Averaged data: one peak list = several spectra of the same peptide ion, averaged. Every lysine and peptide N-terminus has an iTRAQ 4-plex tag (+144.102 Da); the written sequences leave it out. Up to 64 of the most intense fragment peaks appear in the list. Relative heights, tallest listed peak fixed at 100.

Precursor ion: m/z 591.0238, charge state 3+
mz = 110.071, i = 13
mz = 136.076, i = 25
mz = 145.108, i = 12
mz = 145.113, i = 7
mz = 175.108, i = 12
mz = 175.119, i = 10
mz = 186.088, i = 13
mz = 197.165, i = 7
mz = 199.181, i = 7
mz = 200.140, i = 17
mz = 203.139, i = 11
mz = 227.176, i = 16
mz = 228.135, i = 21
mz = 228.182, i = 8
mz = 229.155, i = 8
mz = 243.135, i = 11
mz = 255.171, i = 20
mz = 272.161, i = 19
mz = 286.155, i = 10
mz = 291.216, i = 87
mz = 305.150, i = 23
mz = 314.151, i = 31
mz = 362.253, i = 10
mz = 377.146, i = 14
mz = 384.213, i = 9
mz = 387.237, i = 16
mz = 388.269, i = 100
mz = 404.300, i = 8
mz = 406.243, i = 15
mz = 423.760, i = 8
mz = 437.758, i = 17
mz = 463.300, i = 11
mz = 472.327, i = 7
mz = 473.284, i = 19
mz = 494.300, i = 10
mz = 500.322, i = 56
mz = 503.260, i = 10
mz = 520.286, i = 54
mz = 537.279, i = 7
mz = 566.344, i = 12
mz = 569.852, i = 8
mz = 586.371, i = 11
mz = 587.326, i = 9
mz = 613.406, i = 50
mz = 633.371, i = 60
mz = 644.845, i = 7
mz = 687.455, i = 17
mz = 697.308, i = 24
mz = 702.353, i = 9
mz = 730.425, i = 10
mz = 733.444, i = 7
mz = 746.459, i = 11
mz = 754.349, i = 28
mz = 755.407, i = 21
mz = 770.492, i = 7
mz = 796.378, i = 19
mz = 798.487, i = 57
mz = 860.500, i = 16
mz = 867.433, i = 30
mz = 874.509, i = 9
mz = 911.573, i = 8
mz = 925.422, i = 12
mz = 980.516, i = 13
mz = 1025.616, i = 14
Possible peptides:
#1 LELIGQINILNDK, confident, 99%
Modified residues: only the fixed ones
Elemental formula: C74[13C]6H139N19[15N]2O23
Calculated monoisotopic mass: 1770.0495 Da
Intensity explained: 39%
Backbone bonds with an ion: 10 of 12
Species: Plasmodium falciparum
Marked peaks: 291.216 = y1 | 406.243 = y2 | 520.286 = y3 | 633.371 = y4 | 746.459 = y5 | 860.500 = y6 | 387.237 = b2 | 500.322 = b3 | 613.406 = b4 | 798.487 = b6 | 911.573 = b7 | 1025.616 = b8 | 503.260 = y3-17 | 472.327 = a3 | 770.492 = a6 | 145.108 = intact tag

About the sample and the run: Taxonomy: Plasmodium falciparum. Peptide fragmentation: HCD.